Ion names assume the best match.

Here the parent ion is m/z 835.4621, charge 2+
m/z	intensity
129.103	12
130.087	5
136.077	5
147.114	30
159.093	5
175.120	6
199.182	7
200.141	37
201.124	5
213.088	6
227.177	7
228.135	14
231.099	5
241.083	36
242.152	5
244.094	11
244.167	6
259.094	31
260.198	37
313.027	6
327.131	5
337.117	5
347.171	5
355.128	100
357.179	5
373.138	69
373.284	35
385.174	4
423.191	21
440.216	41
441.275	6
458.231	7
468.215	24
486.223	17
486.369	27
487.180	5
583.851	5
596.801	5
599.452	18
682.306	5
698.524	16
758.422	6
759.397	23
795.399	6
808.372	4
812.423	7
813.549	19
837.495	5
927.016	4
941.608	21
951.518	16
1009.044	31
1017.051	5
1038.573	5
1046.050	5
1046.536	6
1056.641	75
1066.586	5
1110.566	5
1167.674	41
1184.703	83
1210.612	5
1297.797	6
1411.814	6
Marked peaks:
ion	m/z
y1	147.114
y2	260.198
y3	373.284
y4	486.369
y5	599.452
y6	698.524
y7	813.549
y8	941.608
y9	1056.641
y10	1184.703
y12	1411.814
b2	259.094
b3	373.138
b4	486.223
y1-H2O	129.103
y1-NH3	130.087
y10-NH3	1167.674
y10-H2O²⁺	583.851
b2-H2O	241.083
b3-H2O	355.128
b4-H2O	468.215
a2	231.099
a4	458.231
internal LL-CO	199.182
internal NI-CO	200.141
internal LL	227.177
internal NI	228.135
internal IQ	242.152
internal EN	244.094
internal ENI	357.179
internal DVLL	441.275
internal QDQD	487.180
Peptide candidates:
1. EENIQDQDVLLLIK (prob. 99%)
PTMs: none
Theoretical neutral mass: 1668.8934 Da
Precursor mass error: +9.7 ppm
Cleavages seen: 12 of 13
Taxon: Homo sapiens
Order not fixed by the main ion series: none

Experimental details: Biological source: Homo sapiens. MS/MS fragmentation: HCD.